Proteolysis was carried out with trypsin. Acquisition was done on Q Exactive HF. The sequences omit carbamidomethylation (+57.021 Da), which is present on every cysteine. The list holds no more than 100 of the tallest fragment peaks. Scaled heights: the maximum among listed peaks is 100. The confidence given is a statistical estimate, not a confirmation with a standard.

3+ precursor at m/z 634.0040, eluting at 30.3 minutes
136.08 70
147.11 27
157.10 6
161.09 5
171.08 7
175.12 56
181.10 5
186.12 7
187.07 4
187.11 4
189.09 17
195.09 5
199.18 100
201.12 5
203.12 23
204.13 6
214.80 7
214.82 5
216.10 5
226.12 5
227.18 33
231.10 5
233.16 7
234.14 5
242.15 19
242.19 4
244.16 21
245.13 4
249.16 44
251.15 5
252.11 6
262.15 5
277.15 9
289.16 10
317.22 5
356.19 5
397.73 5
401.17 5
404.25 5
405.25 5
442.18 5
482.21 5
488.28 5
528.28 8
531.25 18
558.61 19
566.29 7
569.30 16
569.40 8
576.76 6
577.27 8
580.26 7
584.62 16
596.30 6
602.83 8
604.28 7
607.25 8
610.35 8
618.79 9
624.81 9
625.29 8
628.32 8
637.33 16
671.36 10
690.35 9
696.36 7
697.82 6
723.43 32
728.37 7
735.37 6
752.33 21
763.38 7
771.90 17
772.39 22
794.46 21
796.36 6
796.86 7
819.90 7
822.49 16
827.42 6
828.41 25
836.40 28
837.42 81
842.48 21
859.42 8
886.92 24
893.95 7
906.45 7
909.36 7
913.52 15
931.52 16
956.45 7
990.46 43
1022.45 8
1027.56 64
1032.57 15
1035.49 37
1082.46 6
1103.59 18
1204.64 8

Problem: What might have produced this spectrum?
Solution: LIMSNHTATHALNHALR
Posterior probability: 0.99

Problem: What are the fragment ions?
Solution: 175.12 = y1; 610.35 = y5; 723.43 = y6; 794.46 = y7; 397.73 = y7^2+; 931.52 = y8; 1032.57 = y9; 1103.59 = y10; 1204.64 = y11; 602.83 = y11^2+; 671.36 = y12^2+; 728.37 = y13^2+; 771.90 = y14^2+; 837.42 = y15^2+; 558.61 = y15^3+; 893.95 = y16^2+; 227.18 = b2; 696.36 = b6; 763.38 = y14-17^2+; 828.41 = y15-18^2+; 637.33 = b12-17^2+; 199.18 = a2
Likely interfering peptide: IQNAGGNVVIQR/2 at m/z 634.86, with 242.15 = b2; 356.19 = b3; 842.48 = y8; 913.52 = y9; 1027.56 = y10